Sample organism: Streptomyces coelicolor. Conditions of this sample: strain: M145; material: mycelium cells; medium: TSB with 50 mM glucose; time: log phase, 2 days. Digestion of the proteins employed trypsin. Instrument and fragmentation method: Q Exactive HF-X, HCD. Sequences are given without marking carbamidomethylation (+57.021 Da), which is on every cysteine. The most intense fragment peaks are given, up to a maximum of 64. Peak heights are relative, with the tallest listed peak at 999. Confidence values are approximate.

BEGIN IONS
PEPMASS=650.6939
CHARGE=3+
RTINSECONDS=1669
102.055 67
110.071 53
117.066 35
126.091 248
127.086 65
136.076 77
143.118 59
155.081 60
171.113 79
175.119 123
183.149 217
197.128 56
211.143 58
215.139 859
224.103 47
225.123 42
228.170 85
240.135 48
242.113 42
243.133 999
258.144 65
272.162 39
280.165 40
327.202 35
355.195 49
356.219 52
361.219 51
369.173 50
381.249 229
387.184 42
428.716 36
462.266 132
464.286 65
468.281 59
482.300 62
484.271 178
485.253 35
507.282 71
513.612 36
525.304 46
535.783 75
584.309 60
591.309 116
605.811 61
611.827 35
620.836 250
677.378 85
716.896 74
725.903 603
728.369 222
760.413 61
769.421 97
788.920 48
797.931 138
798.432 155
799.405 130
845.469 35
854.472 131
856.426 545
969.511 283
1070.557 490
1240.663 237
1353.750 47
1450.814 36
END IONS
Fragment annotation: 175.119 [y1 +R]; 361.219 [y3 +SV]; 462.266 [y4 +T]; 591.309 [y5 +E]; 728.369 [y6 +H]; 799.405 [y7 +A]; 856.426 [y8 +G]; 428.716 [y8(2+)]; 969.511 [y9 +L]; 1070.557 [y10 +T]; 535.783 [y10(2+)]; 1240.663 [y11 +K[Acetyl]]; 620.836 [y11(2+)]; 1353.750 [y12 +I]; 677.378 [y12(2+)]; 725.903 [y13(2+) +P]; 769.421 [y14(2+) +S]; 797.931 [y15(2+) +G]; 854.472 [y16(2+) +L]; 243.133 [b2 +IE]; 356.219 [b3 +L]; 611.827 [y11-18(2+)]; 716.896 [y13-18(2+)]; 760.413 [y14-18(2+)]; 788.920 [y15-18(2+)]; 845.469 [y16-18(2+)]; 225.123 [b2-18]; 215.139 [a2]; 171.113 [int. LG]; 183.149 [int. PI-28]; 211.143 [int. PI]; 224.103 [int. GSP-18]; 240.135 [int. LGS-18]; 242.113 [int. GSP]; 258.144 [int. LGS]; 272.162 [int. K[Acetyl]T]; 355.195 [int. LGSP]; 381.249 [int. PIK[Acetyl]]; 387.184 [int. ELGS]; 468.281 [int. SPIK[Acetyl]]; 482.300 [int. PIK[Acetyl]T]; 102.055 [imm. E]; 110.071 [imm. H]; 126.091 [imm. K(ac)-17]; 143.118 [imm. K(ac)]; 798.432 [y15(2+) isotope]
Hits:
1) IELGSPIK[Acetyl]TLGAHETSVR, probability 99%
Modified residues: acetylation on K8 | Formula: C85H144N24O28 | Monoisotopic mass: 1949.0582 Da | Share of listed intensity explained: 87% | Bonds covered: 15 of 17 | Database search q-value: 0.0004 | Protein match: Large ribosomal subunit protein bL9 (rplI, Q9X8U5) | Protein's organism: Streptomyces coelicolor